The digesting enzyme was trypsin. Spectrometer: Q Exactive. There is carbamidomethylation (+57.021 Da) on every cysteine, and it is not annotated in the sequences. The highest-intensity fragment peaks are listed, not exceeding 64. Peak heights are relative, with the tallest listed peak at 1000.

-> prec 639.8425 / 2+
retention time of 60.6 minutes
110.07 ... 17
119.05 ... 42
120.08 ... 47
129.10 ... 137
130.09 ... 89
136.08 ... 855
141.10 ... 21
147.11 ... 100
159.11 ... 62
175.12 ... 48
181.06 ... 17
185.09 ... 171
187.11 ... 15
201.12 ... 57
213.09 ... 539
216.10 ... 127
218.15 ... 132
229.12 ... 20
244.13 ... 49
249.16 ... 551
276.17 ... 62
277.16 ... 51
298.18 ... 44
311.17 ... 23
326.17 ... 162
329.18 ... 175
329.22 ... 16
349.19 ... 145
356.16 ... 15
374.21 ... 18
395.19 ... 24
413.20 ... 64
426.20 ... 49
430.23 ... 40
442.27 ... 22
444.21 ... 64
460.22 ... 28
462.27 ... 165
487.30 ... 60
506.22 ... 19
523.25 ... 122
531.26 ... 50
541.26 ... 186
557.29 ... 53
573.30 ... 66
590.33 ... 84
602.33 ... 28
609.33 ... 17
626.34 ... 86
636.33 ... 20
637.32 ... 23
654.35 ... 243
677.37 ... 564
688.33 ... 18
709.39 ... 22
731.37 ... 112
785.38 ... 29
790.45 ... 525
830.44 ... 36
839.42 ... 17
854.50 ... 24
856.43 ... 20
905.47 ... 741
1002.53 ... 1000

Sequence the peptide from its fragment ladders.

Neutral mass 1277.670 Da (precursor m/z 639.8425, 2+).

Starting from water plus a proton (19.018), the y series reads from the C-terminus:
y1 147.11: +128.09 = K
y2 218.15: +71.04 = A
y3 349.19: +131.04 = M
y4 462.27: +113.08 = L/I
y5 590.33: +128.06 = Q
y6 677.37: +87.04 = S
y7 790.45: +113.08 = L/I
y8 905.47: +115.02 = D
y9 1002.53: +97.06 = P
Step from the final y ion to the whole peptide (MH+): 276.15 = possibly L/I + Y

b series (read from the N-terminus; start 1.007, a proton):
b2 277.16: +276.15 = possibly L/I + Y
b ion 602.33: +325.17 = a gap (residues unknown)

From these steps alone: <gap 276.15>PDLSQLMAK. Read L as L or I.

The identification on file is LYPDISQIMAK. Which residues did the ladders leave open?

LY accounts for the 276.15 gap (calc. 276.147).
Peptide mass: 1277.669 Da (calculated).

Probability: 99%
What each peak is:
mz,ion
1002.53,y9
136.08,imm(Y)
905.47,y8
677.37,y6
249.16,a2
213.09,internal PD
790.45,y7
654.35,internal PDISQI
541.26,internal PDISQ
329.18,internal ISQ
185.09,internal PD-CO
462.27,y4
326.17,internal PDI
349.19,y3
129.10,y1-H2O
218.15,y2
216.10,internal SQ
147.11,y1
130.09,y1-NH3
590.33,y5
573.30,y5-NH3
413.20,internal PDIS
444.21,internal DISQ
201.12,y2-NH3
277.16,b2
460.22,internal SQIM
602.33,b5
311.17,internal ISQ-H2O
442.27,internal ISQI
229.12,internal DI